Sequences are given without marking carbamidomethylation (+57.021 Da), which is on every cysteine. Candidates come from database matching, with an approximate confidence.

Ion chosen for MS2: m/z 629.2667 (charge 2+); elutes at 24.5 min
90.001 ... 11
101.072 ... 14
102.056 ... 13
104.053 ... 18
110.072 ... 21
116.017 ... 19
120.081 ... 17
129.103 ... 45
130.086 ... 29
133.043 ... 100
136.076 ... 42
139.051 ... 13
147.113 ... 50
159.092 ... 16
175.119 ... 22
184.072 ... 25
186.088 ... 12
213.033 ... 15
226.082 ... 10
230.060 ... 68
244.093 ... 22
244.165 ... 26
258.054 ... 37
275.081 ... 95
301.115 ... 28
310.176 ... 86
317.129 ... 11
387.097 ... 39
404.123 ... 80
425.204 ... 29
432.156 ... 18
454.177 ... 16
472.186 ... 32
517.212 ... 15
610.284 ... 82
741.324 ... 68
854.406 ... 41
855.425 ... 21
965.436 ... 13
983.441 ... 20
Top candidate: CNELMGQDYK (prob. 0.99)
Mods: only the fixed ones | Chemical formula: C51H80N14O19S2 | Theoretical neutral mass: 1256.5166 Da | Share of listed intensity explained: 74% | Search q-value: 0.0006 | Order not shown by the fragments: C1-N2, G6-Q7
Marked peaks: {"imm(Q)": 101.07, "imm(E)": 102.06, "imm(M)": 104.05, "y1-H2O": 129.10, "y1-NH3": 130.09, "a1": 133.04, "imm(Y)": 136.08, "y1": 147.11, "internal GQ": 186.09, "internal NE-H2O": 226.08, "internal NE": 244.09, "b2-NH3": 258.05, "b2": 275.08, "internal GQD": 301.12, "y2": 310.18, "internal MGQ": 317.13, "b3-NH3": 387.10, "b3": 404.12, "y3": 425.20, "internal MGQD": 432.16, "b4": 517.21, "y5": 610.28, "y6": 741.32, "y7": 854.41, "y8-H2O": 965.44}

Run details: The runs appear to be proteomic (1 µg total) injections of what may be sand samples, possibly extracted with acetic acid. They fall into two groups (e1 and e2) with three runs each. Peptides were generated by digestion with trypsin. Method used for fragmentation: HCD.